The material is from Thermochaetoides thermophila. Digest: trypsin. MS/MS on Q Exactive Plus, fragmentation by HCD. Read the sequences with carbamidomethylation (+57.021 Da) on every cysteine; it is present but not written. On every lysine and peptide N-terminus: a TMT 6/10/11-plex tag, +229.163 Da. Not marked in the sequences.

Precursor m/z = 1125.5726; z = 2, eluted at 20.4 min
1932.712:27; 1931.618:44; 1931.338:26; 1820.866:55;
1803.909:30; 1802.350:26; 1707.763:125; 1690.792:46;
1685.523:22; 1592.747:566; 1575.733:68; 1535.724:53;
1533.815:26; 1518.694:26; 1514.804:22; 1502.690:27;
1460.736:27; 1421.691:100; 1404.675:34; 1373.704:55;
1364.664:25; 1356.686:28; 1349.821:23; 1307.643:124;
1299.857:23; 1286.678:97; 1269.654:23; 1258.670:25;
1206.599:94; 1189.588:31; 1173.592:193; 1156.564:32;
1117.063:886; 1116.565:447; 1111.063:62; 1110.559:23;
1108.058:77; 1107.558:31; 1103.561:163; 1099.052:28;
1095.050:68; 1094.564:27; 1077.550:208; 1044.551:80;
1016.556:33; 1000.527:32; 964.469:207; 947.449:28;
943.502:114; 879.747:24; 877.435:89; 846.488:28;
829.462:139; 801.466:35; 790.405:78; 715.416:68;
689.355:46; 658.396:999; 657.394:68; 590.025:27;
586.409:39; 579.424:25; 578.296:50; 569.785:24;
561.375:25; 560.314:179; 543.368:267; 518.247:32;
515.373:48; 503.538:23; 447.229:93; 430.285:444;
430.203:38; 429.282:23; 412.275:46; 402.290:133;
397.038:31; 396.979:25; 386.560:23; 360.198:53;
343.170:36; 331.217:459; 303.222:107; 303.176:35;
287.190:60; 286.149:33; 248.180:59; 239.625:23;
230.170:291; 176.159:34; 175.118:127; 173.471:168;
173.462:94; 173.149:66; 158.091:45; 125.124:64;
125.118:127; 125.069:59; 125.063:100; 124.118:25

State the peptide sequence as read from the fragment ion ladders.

The precursor at m/z 1125.5726, charge 2+, has a neutral mass of 2249.131 Da.

We read the y series from the C-terminus, starting from water plus a proton (19.018):
y1 175.118: +156.100 = R
y ion 303.176: +128.058 = a gap, perhaps Q, or A + G
y ion 360.198: +57.022 = G
y ion 447.229: +87.031 = S
y ion 560.314: +113.085 = L/I
y ion 689.355: +129.041 = E
y ion 790.405: +101.050 = T
y ion 877.435: +87.030 = S
y ion 964.469: +87.034 = S
y ion 1077.550: +113.081 = L/I
y ion 1206.599: +129.049 = E
y ion 1307.643: +101.044 = T
y ion 1421.691: +114.048 = N
y ion 1535.724: +114.033 = N
y ion 1592.747: +57.023 = G
y ion 1707.763: +115.016 = D
y ion 1820.866: +113.103 = L/I
From the final y ion to the whole peptide (MH+): 429.27 = a gap, perhaps L/I + S, or T + V, after taking off the terminal +229.16

Take a proton (1.007) as the start and read the b series from the N-terminus:
b1 331.217: +330.210 = T with the terminal +229.16
b2 430.285: +99.068 = V
b3 543.368: +113.083 = L/I
b4 658.396: +115.028 = D
b5 715.416: +57.020 = G
b6 829.462: +114.046 = N
b7 943.502: +114.040 = N
b8 1044.551: +101.049 = T
b9 1173.592: +129.041 = E
b10 1286.678: +113.086 = L/I
b11 1373.704: +87.026 = S
b12 1460.736: +87.032 = S
b ion 1803.909: +343.173 = a gap that this step does not resolve

What the steps support is TVLDGNNTELSSTELSG<128.058>R; they leave the rest open. Leu and Ile weigh the same, so both are written L.

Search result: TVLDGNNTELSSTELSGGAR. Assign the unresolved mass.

GA weighs 128.059, for the gap of 128.058.
The whole peptide comes to 2249.134 Da, against 2249.131 measured.

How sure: 0.99
Peak labels:
b(4): 658.396
prec-NH3^2: 1117.063
y(16): 1592.747
b(1): 331.217
prec-H2O^2: 1116.565
b(2): 430.285
whole tag: 230.170
b(3): 543.368
y(11): 1077.550
y(10): 964.469
b(9): 1173.592
y(6): 560.314
b(6): 829.462
a(2): 402.290
y(1): 175.118
y(17): 1707.763
y(13): 1307.643
b(7): 943.502
a(1): 303.222
y(14): 1421.691
b(10): 1286.678
y(12): 1206.599
y(5): 447.229
y(9): 877.435
b(8): 1044.551
y(8): 790.405
y(16)-NH3: 1575.733
b(5): 715.416
y(18): 1820.866
b(11): 1373.704
y(4): 360.198
y(15): 1535.724
a(3): 515.373
b(2)-H2O: 412.275
y(7): 689.355
y(1)-NH3: 158.091
y(5)-NH3: 430.203
y(4)-NH3: 343.170
y(3): 303.176
a(6): 801.466
y(3)-NH3: 286.149
a(8): 1016.556
b(9)-NH3: 1156.564
b(15): 1803.909
b(11)-NH3: 1356.686
y(10)-NH3: 947.449
b(12): 1460.736
y(15)-NH3: 1518.694
b(10)-NH3: 1269.654